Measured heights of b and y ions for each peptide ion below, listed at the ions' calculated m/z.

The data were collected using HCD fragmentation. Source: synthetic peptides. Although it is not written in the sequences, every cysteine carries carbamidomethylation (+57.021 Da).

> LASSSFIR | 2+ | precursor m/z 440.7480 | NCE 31
175.1190 8 y1
185.1284 21 b2
272.1605 2 b3
288.2030 2 y2
305.1714 1 y5++
435.2714 4 y3
522.3035 12 y4
609.3355 15 y5
696.3675 100 y6
767.4046 45 y7

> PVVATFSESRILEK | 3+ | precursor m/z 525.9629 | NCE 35
147.1128 75 y1
197.1284 100 b2
276.1554 9 y2
296.1969 19 b3
367.2340 5 b4
373.2320 14 y6++
389.2395 9 y3
481.2693 6 y8++
537.7825 5 b10++
554.8035 14 y9++
605.3273 36 y10++
640.8459 48 y11++
690.3801 63 y12++
702.3821 4 b7
715.3879 5 b13++
739.9143 18 y13++
745.4567 10 y6
874.4993 9 y7
961.5313 24 y8
1108.5997 13 y9
1209.6473 10 y10
1280.6844 9 y11

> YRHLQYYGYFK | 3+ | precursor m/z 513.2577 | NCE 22
147.1128 18 y1
229.1190 4 b3++
285.6610 10 b4++
294.1812 15 y2
320.1717 5 b2
339.1683 6 y5++
349.6903 100 b5++
420.7000 7 y6++
431.2219 39 b6++
457.2306 38 b3
484.7292 7 y7++
512.7536 41 b7++
514.2660 36 y4
541.2643 36 b8++
541.2713 36 y8++
570.3147 21 b4
609.8007 8 y9++
622.7960 29 b9++
677.3293 35 y5
687.8513 3 y10++
696.3302 17 b10++
698.3733 15 b5
840.3926 67 y6
861.4366 7 b6
968.4512 13 y7
1024.4999 1 b7
1081.5214 4 b8
1081.5353 4 y8
1244.5847 3 b9